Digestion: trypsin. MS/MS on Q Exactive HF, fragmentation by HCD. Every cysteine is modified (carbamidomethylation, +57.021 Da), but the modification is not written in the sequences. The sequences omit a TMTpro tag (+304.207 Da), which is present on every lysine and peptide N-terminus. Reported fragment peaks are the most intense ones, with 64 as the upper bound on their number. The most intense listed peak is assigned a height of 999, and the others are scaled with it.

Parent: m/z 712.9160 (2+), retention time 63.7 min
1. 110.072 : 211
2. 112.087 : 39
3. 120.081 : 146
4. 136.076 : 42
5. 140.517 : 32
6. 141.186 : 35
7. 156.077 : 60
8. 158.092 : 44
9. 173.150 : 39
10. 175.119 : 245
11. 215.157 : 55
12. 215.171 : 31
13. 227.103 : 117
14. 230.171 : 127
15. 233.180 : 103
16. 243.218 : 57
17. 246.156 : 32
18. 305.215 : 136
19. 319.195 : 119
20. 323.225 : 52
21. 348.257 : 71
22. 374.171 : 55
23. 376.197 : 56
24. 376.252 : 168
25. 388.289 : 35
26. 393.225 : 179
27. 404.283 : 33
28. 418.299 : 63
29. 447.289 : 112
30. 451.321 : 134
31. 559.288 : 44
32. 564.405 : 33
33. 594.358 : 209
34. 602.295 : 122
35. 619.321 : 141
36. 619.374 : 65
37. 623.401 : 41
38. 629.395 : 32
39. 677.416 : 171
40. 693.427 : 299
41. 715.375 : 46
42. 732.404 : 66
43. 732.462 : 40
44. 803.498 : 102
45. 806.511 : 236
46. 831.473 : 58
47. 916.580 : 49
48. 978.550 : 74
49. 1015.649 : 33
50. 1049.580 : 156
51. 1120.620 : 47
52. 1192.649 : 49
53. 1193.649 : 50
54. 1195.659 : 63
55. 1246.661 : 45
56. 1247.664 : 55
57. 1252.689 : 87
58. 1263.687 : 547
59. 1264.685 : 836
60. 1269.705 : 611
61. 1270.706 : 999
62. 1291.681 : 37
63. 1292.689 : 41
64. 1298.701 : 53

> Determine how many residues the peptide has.
Length: 10 residues.

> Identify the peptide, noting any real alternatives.
AAFVLPEFAR, 99%

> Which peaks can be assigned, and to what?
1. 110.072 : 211 unassigned
2. 112.087 : 39 imm(R-NH3)
3. 120.081 : 146 imm(F)
4. 136.076 : 42 unassigned
5. 140.517 : 32 unassigned
6. 141.186 : 35 unassigned
7. 156.077 : 60 unassigned
8. 158.092 : 44 y1-NH3
9. 173.150 : 39 unassigned
10. 175.119 : 245 y1
11. 215.157 : 55 unassigned
12. 215.171 : 31 unassigned
13. 227.103 : 117 unassigned
14. 230.171 : 127 unassigned
15. 233.180 : 103 unassigned
16. 243.218 : 57 unassigned
17. 246.156 : 32 y2
18. 305.215 : 136 cleaved tag
19. 319.195 : 119 unassigned
20. 323.225 : 52 unassigned
21. 348.257 : 71 a1
22. 374.171 : 55 PEF internal
23. 376.197 : 56 y3-NH3
24. 376.252 : 168 b1
25. 388.289 : 35 unassigned
26. 393.225 : 179 y3
27. 404.283 : 33 unassigned
28. 418.299 : 63 unassigned
29. 447.289 : 112 b2
30. 451.321 : 134 unassigned
31. 559.288 : 44 unassigned
32. 564.405 : 33 unassigned
33. 594.358 : 209 b3
34. 602.295 : 122 y5-NH3
35. 619.321 : 141 y5
36. 619.374 : 65 unassigned
37. 623.401 : 41 unassigned
38. 629.395 : 32 unassigned
39. 677.416 : 171 unassigned
40. 693.427 : 299 b4
41. 715.375 : 46 y6-NH3
42. 732.404 : 66 y6
43. 732.462 : 40 unassigned
44. 803.498 : 102 unassigned
45. 806.511 : 236 b5
46. 831.473 : 58 y7
47. 916.580 : 49 unassigned
48. 978.550 : 74 y8
49. 1015.649 : 33 unassigned
50. 1049.580 : 156 y9
51. 1120.620 : 47 unassigned
52. 1192.649 : 49 unassigned
53. 1193.649 : 50 unassigned
54. 1195.659 : 63 unassigned
55. 1246.661 : 45 unassigned
56. 1247.664 : 55 unassigned
57. 1252.689 : 87 unassigned
58. 1263.687 : 547 unassigned
59. 1264.685 : 836 unassigned
60. 1269.705 : 611 unassigned
61. 1270.706 : 999 unassigned
62. 1291.681 : 37 unassigned
63. 1292.689 : 41 unassigned
64. 1298.701 : 53 unassigned

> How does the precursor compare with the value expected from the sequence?
By calculation the m/z is 712.9147, which means an error of +1.8 ppm.

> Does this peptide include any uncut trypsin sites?
None present.

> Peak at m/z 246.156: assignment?
The identity of the m/z 246.156 peak is y2: the last 2 residues (AR), charge 1+.

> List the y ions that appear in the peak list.
y1, y2, y3, y5, y6, y7, y8 and y9.